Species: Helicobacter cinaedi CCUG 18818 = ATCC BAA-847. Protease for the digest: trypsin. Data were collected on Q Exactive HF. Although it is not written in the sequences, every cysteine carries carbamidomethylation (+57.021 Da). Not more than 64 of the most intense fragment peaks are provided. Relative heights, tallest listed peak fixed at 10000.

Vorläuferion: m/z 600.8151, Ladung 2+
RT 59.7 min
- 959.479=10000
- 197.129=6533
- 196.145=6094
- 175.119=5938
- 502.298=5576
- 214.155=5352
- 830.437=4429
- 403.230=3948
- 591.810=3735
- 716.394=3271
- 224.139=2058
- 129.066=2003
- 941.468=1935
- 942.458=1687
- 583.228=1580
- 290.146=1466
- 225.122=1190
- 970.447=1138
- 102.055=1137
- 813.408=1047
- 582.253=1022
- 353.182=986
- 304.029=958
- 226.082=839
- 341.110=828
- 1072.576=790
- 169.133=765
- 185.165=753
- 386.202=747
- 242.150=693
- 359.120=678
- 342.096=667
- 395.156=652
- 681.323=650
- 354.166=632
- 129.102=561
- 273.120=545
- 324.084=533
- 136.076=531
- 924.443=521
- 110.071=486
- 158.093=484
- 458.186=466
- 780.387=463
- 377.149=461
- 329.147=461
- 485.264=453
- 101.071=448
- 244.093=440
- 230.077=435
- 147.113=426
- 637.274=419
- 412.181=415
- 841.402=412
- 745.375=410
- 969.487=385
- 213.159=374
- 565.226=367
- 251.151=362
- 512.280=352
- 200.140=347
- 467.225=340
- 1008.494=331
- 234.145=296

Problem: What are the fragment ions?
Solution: y1 at 175.119; y2 at 290.146; y3 at 403.230; y4 at 502.298; y6 at 716.394; y7 at 830.437; y8 at 959.479; b2 at 242.150; y1-17 at 158.093; y2-17 at 273.120; y3-17 at 386.202; y7-17 at 813.408; y8-18 at 941.468; y8-17 at 942.458; b2-18 at 224.139; b2-17 at 225.122; b3-18 at 353.182; b3-17 at 354.166; b4-18 at 467.225; b5-18 at 582.253; b6-18 at 681.323; b7-18 at 780.387; b9-18 at 1008.494; a1 at 101.071; a2 at 214.155; parent-18^2+ at 591.810; int VL-28 at 185.165; int VL at 213.159; int EN-18 at 226.082; int ND at 230.077; int EN at 244.093; int NDV at 329.147; int END-18 at 341.110; int END at 359.120; int ENDV at 458.186; imm(E) at 102.055

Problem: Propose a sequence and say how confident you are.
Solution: QIENDVVLDR
How sure: 0.99

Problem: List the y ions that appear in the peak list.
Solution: y1, y2, y3, y4, y6, y7 and y8.

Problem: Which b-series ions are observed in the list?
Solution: b2.

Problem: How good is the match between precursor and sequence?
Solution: The deviation from the calculated m/z of 600.8146 is +0.9 ppm.